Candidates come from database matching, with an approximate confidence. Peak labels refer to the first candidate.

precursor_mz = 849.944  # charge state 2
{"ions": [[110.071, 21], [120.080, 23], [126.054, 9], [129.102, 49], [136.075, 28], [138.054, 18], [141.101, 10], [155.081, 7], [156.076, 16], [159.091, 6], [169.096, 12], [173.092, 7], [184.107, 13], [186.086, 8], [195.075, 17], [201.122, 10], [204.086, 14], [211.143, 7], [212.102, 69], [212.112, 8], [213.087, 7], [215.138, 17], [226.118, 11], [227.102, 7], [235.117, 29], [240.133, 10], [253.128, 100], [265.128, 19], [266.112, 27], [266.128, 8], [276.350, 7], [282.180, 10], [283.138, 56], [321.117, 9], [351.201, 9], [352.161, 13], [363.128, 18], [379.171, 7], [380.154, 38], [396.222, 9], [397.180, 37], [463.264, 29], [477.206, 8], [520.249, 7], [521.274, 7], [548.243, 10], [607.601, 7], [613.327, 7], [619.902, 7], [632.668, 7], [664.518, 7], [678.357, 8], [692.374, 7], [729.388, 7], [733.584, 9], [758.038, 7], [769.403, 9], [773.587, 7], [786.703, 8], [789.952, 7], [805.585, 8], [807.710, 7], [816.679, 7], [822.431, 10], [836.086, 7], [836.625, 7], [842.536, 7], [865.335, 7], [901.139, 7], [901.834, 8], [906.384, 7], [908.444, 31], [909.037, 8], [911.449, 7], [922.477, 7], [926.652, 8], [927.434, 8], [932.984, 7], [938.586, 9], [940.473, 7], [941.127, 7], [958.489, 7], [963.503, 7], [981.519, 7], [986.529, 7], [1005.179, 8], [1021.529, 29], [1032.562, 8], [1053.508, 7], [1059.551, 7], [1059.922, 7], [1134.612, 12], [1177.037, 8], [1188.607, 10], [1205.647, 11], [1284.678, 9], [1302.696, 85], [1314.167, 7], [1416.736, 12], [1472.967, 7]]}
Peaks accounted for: [(156.076, "y1"), (253.128, "y2"), (463.264, "y4"), (692.374, "y7"), (908.444, "y9"), (1021.529, "y10"), (1134.612, "y11"), (1205.647, "y12"), (1302.696, "y13"), (1416.736, "y14"), (212.102, "b2"), (283.138, "b3"), (397.180, "b4"), (678.357, "b7"), (235.117, "y2-H2O"), (1284.678, "y13-H2O"), (195.075, "b2-NH3"), (265.128, "b3-H2O"), (266.112, "b3-NH3"), (379.171, "b4-H2O"), (380.154, "b4-NH3"), (477.206, "b5-NH3"), (548.243, "b6-NH3"), (184.107, "a2"), (141.101, "internal PA-CO"), (169.096, "internal PA"), (186.086, "internal AN"), (201.122, "internal LS"), (211.143, "internal PI"), (282.180, "internal PAI"), (396.222, "internal NPAI"), (110.071, "Imm-H")]
Suggested sequence: NPANPAILSEASAPIPH (confident)
Modified residues: none
Explained intensity: 55%
Precursor neutral mass: 1697.873 Da

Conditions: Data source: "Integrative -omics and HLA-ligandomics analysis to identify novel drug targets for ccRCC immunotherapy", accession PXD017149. Material from Homo sapiens was analysed. Experimental condition: material: tumor tissue; clinical group: clear cell renal cell carcinoma; extract: HLA class II peptides (Tü39 and L243 immunoprecipitation). Protease digestion: not performed. Recorded with HCD fragmentation (instrument: LTQ Orbitrap).